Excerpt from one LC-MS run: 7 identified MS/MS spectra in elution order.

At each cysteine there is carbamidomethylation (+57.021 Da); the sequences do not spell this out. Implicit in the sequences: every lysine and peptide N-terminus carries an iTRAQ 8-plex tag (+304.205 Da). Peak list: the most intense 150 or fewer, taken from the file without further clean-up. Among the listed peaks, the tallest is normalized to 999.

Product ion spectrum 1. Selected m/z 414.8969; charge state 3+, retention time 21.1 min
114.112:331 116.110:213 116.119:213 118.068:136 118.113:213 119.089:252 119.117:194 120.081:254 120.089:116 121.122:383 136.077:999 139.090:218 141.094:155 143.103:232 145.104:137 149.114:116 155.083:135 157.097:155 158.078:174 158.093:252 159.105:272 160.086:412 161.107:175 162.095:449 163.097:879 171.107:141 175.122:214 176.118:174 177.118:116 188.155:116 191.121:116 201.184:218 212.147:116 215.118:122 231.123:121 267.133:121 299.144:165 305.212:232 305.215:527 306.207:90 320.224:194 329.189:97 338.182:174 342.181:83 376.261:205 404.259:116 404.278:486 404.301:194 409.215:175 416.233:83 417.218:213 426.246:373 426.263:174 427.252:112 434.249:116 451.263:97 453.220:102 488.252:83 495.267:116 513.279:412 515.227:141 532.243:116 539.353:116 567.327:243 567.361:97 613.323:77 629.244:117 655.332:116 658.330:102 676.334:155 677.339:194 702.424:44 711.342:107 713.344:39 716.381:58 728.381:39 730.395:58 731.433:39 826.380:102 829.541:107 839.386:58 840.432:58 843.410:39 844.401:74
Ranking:
* VYYSPGPR (firm, 99%)
Bonds covered: 6 of 7
Protein match: Thioredoxin domain-containing protein (SCO1, A0ABI8AB32)
Species: Felis catus
Neutral mass: 1241.669 Da
Order taken from the database: G6-P7
Fragment assignments: tag reporter at 114.112 | tag reporter at 116.110 | tag reporter at 116.119 | tag reporter at 118.113 | tag reporter at 119.117 | tag reporter at 121.122 | imm. Y at 136.077 | y1-NH3 at 158.093 | y1 at 175.122 | tag ion at 305.212 | y3 at 329.189 | b1 at 404.278 | precursor-NH3³⁺ at 409.215 | y4 at 426.246 | y4 13C at 427.252 | y5-H2O at 495.267 | y5 at 513.279 | a2 at 539.353 | y6-H2O at 658.330 | y6 at 676.334 | a3 at 702.424 | b3 at 730.395 | y7 at 839.386

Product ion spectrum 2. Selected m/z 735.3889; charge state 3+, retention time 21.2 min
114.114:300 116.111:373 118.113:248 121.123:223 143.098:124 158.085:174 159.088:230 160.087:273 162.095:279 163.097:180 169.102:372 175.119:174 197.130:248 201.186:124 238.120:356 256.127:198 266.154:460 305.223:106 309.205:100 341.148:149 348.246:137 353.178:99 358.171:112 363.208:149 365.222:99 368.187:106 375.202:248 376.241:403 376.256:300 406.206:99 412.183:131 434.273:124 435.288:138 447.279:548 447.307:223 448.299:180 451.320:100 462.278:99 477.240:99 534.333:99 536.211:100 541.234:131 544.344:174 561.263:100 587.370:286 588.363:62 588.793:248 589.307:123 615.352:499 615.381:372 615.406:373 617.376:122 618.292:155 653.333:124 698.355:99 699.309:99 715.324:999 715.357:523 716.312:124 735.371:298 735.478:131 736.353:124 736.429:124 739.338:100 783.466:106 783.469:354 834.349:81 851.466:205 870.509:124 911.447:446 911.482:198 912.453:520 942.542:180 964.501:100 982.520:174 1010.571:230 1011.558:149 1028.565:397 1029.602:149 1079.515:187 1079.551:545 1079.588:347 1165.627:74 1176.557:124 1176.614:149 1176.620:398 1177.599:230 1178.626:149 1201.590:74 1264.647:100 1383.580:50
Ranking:
* AAPAPASASPPAPVPGGEAER (firm, 99%)
Bonds covered: 14 of 20
Protein match: Spastin (SPAST, A0ABI7WQX3)
Species: Felis catus
Neutral mass: 2203.145 Da
Order taken from the database: P5-A6, A8-S9, P11-A12, P13-V14, G17-E18, A19-E20
Fragment assignments: tag reporter at 114.114 | tag reporter at 116.111 | tag reporter at 118.113 | y1 at 175.119 | int. PGGE at 341.148 | y7²⁺ at 358.171 | int. PAPV at 365.222 | y3 at 375.202 | b1 at 376.256 | int. PGGEA at 412.183 | b2 at 447.279 | b3 at 544.344 | y5 at 561.263 | y12²⁺ at 588.793 | b4 at 615.381 | y6 at 618.292 | y7 at 715.324 | b6 at 783.466 | b7 at 870.509 | y9 at 911.447 | y10-H2O at 964.501 | b9-H2O at 1010.571 | b9 at 1028.565 | y11 at 1079.551 | y12 at 1176.614

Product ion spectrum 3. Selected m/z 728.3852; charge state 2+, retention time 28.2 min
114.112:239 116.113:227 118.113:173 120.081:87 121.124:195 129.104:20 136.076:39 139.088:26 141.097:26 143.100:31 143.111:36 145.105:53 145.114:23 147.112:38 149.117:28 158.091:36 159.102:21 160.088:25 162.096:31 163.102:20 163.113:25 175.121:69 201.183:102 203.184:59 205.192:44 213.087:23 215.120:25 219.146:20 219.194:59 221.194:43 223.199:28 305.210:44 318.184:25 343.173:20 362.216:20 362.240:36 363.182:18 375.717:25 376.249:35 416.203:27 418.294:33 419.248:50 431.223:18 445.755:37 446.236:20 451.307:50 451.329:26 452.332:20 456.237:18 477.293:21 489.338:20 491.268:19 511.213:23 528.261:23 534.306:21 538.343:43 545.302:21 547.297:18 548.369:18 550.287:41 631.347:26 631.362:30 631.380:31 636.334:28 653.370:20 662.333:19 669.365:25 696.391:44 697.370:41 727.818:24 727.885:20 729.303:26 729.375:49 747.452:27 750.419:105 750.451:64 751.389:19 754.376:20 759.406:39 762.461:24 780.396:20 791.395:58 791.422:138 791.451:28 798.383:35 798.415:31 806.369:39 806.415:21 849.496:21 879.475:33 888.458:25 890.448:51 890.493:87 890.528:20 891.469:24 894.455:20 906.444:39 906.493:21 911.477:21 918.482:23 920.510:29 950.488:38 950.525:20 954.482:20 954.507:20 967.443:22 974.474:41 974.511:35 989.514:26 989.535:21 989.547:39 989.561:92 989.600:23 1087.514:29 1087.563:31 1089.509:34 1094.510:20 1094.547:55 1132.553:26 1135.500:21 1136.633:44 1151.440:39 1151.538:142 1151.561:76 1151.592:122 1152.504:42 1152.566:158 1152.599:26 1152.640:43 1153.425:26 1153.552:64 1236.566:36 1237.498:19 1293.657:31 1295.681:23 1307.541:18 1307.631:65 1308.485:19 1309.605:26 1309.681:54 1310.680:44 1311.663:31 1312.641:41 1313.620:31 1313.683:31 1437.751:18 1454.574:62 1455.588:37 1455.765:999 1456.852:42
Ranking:
* GGMFTINAQGR (good, 90%)
Bonds covered: 6 of 10
Protein match: L-Fucosyltransferase (FUT2, A0ABI7YT87)
Species: Felis catus
Neutral mass: 1454.756 Da
Order taken from the database: I6-G10
Fragment assignments: tag reporter at 114.112 | tag reporter at 116.113 | tag reporter at 118.113 | y1-NH3 at 158.091 | y1 at 175.121 | y3-NH3 at 343.173 | b1 at 362.240 | b2 at 419.248 | y5-NH3 at 528.261 | b3 at 550.287 | b4 at 697.370 | y7 at 759.406 | b5-H2O at 780.396 | b5 at 798.415 | y8-H2O at 888.458 | y8 at 906.493 | y10 at 1094.547 | precursor at 1455.765

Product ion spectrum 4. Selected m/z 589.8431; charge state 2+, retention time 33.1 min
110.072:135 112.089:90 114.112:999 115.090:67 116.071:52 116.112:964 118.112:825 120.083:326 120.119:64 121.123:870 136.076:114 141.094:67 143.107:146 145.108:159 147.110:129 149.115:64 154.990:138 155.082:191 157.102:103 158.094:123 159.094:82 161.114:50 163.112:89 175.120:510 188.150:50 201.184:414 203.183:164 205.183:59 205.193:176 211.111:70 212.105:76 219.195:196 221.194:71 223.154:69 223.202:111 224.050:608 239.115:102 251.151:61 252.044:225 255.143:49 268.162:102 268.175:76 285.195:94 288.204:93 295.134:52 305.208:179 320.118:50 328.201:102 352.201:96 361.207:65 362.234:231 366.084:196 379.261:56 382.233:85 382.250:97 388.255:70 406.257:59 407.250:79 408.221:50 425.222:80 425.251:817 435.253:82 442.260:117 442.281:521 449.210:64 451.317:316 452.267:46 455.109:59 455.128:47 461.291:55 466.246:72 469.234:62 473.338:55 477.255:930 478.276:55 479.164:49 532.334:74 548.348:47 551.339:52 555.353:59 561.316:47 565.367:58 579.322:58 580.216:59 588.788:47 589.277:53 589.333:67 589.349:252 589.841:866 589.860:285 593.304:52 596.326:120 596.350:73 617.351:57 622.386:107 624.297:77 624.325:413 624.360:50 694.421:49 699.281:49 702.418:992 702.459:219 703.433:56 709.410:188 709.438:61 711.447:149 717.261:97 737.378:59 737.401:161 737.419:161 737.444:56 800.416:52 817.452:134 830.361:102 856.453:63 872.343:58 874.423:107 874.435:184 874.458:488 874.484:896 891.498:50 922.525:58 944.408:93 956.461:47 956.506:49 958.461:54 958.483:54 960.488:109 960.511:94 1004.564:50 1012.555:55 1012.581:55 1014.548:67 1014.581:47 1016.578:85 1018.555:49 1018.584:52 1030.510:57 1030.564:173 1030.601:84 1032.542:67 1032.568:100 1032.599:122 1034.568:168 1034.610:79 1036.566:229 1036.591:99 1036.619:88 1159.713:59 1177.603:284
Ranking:
* GDFIPGLR (firm, 99%)
Bonds covered: 6 of 7
Protein match: Pyruvate dehydrogenase E1 component subunit alpha (PDHA1, A0ABI7VXN4)
Species: Felis catus
Neutral mass: 1177.672 Da
Order taken from the database: P5-G6
Fragment assignments: tag reporter at 114.112 | tag reporter at 116.112 | tag reporter at 118.112 | tag reporter at 120.119 | tag reporter at 121.123 | y1-NH3 at 158.094 | y1 at 175.120 | y2 at 288.204 | y3-NH3 at 328.201 | b1 at 362.234 | y4-NH3 at 425.251 | y4 at 442.281 | b2 at 477.255 | y5 at 555.353 | precursor²⁺ at 589.841 | a3 at 596.326 | b3 at 624.325 | y6 at 702.418 | b4 at 737.419 | y7-NH3 at 800.416 | y7 at 817.452 | b6 at 891.498 | b7 at 1004.564

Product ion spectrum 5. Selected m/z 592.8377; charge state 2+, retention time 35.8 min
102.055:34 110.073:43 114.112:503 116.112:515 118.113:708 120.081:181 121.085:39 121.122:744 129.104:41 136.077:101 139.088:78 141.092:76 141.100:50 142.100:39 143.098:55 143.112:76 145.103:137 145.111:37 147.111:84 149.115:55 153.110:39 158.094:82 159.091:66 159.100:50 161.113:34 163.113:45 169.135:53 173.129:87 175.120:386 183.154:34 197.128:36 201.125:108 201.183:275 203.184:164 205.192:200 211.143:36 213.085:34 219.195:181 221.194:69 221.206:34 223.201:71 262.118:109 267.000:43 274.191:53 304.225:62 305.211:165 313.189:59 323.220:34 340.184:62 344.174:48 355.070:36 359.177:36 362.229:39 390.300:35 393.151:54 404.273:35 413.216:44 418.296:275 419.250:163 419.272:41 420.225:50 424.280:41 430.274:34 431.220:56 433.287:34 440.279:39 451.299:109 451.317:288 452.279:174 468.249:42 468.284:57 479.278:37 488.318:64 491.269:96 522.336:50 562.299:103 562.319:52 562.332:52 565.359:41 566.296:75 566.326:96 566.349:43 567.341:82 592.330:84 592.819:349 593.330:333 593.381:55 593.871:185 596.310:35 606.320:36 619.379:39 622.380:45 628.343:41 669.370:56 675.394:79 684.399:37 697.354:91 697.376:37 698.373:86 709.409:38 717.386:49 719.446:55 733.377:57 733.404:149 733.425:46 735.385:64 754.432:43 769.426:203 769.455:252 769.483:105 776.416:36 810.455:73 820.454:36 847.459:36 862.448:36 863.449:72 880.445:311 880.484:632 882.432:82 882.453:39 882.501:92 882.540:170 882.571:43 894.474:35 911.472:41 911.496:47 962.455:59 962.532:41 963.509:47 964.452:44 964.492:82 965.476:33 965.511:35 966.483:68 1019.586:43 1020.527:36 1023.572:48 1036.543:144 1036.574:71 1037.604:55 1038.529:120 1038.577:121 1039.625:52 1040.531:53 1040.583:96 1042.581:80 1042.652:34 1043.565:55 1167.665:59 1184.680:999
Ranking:
* FNMLTVR (good, 90%)
Bonds covered: 6 of 6
Neutral mass: 1183.661 Da
Order taken from the database: none
Fragment assignments: tag reporter at 114.112 | tag reporter at 116.112 | tag reporter at 118.113 | tag reporter at 121.122 | y1-NH3 at 158.094 | y1 at 175.120 | y2 at 274.191 | tag ion at 305.211 | a1 at 424.280 | b1 at 452.279 | y4 at 488.318 | b2 at 566.326 | a3 at 669.370 | b3 at 697.354 | y6 at 733.404 | b4 at 810.455 | b5-NH3 at 894.474 | b5 at 911.496 | precursor at 1184.680

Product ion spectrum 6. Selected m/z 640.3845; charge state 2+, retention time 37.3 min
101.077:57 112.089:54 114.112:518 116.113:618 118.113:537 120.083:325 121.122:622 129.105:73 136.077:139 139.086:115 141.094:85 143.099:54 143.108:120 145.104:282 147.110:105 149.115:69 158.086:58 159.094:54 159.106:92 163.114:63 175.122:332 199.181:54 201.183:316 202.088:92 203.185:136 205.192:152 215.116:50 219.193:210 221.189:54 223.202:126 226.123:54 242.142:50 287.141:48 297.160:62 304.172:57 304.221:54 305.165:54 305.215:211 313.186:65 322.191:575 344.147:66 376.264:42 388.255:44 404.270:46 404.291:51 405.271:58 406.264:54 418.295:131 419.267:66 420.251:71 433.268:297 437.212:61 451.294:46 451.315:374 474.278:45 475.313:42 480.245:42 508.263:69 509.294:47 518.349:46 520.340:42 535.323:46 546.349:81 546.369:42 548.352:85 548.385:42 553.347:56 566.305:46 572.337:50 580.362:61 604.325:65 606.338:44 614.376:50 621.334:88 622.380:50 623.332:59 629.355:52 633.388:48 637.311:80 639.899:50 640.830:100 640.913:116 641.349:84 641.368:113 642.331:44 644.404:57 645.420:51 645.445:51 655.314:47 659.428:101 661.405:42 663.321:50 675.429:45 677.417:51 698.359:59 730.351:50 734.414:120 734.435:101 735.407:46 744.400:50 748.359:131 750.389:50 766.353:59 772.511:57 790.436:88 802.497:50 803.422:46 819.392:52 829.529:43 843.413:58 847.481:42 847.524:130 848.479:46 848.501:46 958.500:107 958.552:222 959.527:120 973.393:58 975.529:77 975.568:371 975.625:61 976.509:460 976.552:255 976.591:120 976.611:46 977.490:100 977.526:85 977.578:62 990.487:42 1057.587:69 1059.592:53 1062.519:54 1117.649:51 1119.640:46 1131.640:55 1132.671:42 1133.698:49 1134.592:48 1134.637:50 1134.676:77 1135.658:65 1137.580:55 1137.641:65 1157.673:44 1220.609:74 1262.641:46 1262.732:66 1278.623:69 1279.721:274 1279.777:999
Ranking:
* QILLGFER (good, 90%)
Bonds covered: 7 of 7
Protein match: Myosin VIIB (MYO7B, A0ABI7YG53)
Species: Felis catus
Neutral mass: 1278.754 Da
Order taken from the database: none
Fragment assignments: tag reporter at 114.112 | tag reporter at 116.113 | tag reporter at 118.113 | tag reporter at 121.122 | y1 at 175.122 | a1 at 405.271 | b1 at 433.268 | a2 at 518.349 | b2 at 546.349 | y5 at 621.334 | b3 at 659.428 | y6 at 734.414 | b4 at 772.511 | b5 at 829.529 | y7 at 847.481 | y7 13C at 848.479 | b6 at 976.611

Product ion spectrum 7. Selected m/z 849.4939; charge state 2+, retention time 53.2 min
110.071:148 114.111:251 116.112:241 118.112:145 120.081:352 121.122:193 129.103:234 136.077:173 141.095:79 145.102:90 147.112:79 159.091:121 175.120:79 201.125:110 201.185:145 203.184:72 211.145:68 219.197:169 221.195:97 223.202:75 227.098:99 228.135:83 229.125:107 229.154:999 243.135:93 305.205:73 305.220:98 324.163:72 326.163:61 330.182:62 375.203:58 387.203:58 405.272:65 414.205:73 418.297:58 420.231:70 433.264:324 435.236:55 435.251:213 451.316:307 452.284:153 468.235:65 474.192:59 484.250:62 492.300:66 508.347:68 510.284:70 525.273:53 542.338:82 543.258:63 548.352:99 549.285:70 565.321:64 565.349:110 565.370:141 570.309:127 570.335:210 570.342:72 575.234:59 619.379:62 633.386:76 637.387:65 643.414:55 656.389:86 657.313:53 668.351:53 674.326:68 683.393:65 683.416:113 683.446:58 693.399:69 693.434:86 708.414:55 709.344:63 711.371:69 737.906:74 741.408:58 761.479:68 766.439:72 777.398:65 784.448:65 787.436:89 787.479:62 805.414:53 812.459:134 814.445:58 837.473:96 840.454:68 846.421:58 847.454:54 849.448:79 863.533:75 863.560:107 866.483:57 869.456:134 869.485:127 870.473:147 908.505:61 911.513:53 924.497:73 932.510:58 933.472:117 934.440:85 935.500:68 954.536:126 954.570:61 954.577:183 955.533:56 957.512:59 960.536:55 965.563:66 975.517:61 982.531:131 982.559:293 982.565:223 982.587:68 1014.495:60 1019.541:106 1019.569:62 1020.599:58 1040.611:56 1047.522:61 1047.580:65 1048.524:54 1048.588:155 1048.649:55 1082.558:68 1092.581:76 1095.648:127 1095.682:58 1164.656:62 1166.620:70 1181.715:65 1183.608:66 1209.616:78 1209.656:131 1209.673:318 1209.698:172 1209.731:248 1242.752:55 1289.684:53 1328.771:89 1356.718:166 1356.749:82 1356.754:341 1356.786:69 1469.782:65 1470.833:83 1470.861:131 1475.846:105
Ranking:
* QHLEGILNFLPL (firm, 99%)
Bonds covered: 10 of 11
Protein match: Complement C2 (C2, A0ABI7YSI3)
Species: Felis catus
Neutral mass: 1696.973 Da
Order taken from the database: P11-L12
Fragment assignments: imm. H at 110.071 | tag reporter at 114.111 | tag reporter at 116.112 | tag reporter at 118.112 | tag reporter at 121.122 | y2-H2O at 211.145 | y2 at 229.154 | int. LNF at 375.203 | a1 at 405.272 | b1 at 433.264 | a2 at 542.338 | b2 at 570.335 | b3 at 683.416 | b4 at 812.459 | b5 at 869.485 | a6 at 954.570 | b6 at 982.565 | b7 at 1095.648 | b8 at 1209.698 | a9 at 1328.771 | b9 at 1356.754

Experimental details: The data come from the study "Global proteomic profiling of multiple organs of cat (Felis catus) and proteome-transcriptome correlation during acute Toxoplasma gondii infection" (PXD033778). Sample: Felis catus. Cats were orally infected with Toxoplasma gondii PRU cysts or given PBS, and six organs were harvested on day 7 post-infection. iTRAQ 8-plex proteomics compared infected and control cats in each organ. Digested with trypsin. Which instrument? TripleTOF 5600.